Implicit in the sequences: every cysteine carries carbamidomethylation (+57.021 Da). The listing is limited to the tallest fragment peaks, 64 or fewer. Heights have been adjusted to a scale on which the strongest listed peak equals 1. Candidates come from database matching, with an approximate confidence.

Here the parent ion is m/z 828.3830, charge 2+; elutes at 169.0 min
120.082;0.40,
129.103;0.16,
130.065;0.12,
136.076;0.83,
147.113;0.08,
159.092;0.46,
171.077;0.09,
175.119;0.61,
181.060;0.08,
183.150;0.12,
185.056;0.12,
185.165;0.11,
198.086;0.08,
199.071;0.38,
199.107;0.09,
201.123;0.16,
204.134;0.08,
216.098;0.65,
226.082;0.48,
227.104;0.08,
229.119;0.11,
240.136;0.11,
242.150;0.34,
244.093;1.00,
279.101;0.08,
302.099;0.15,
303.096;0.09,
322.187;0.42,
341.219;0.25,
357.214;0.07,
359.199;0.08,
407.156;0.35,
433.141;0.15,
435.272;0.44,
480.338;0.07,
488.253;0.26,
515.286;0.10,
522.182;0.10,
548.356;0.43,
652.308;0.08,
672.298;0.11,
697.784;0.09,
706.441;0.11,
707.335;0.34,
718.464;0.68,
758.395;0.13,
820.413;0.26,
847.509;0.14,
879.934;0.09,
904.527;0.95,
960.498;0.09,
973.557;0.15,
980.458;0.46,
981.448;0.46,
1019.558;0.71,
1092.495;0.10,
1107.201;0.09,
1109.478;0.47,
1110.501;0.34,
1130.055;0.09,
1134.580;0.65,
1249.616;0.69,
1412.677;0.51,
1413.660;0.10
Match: NEYDDN[+0.9840]GEGIILFR - 99%
Modified residues: deamidation on N6; Mass error: +2.4 ppm; Share of listed intensity explained: 58%; Protein match: Protein disulfide-isomerase A3 (PDIA3, P30101); Protein positions: 194-207; Organism: Homo sapiens; Neutral mass: 1654.751 Da
Matched peaks: y1 175.12 | y2 322.19 | y3 435.27 | y4 548.36 | y6 718.46 | y7 847.51 | y8 904.53 | y9 1019.56 | y10 1134.58 | y11 1249.62 | y12 1412.68 | b2 244.09 | b3 407.16 | b4 522.18 | b2-H2O 226.08 | a2 216.10 | YD internal 279.10 | N[+0.9840]GE internal 302.10 | Imm-F 120.08 | Imm-Y 136.08

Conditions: Taxon: Homo sapiens. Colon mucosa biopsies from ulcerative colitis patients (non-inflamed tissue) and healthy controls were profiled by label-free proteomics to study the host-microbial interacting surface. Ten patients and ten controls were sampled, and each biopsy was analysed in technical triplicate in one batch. The sample: material: colon mucosa biopsy (sigmoid); clinical group: ulcerative colitis (non-inflamed tissue); method: nanoLC C18, Q Exactive Plus, positive DDA, label-free. Ions fragmented via HCD.